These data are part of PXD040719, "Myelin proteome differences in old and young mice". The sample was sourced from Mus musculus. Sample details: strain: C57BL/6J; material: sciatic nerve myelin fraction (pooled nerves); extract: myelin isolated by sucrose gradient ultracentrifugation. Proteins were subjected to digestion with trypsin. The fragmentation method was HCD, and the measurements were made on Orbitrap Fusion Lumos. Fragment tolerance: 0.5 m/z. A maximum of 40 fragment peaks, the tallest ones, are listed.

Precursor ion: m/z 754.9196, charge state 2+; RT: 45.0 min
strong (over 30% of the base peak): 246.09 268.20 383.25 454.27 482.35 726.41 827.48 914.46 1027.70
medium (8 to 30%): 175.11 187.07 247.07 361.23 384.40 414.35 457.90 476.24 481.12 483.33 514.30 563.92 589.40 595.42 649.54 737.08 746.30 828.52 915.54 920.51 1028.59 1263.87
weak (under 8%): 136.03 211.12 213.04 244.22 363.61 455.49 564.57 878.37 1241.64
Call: RSHTLSRSTTHLI (0.95)
Modified residues: none
Chemical formula: C63H109N23O20
Calculated mass: 1507.8219 Da
Precursor neutral mass: 1507.825 Da
Order taken from the database: R1-S2, H3-T4, R7-T9, H11-I13
Interpreted peaks: 244.22 -> b2 | 414.35 -> y7^2 | 454.27 -> a4 | 457.90 -> y8^2 | 482.35 -> b4 | 483.33 -> y4 | 564.57 -> b10^2 | 595.42 -> b5 | 746.30 -> prec-18^2 | 827.48 -> y7 | 828.52 -> y7 13C | 914.46 -> y8 | 915.54 -> y8 13C | 1027.70 -> y9 | 1028.59 -> y9 13C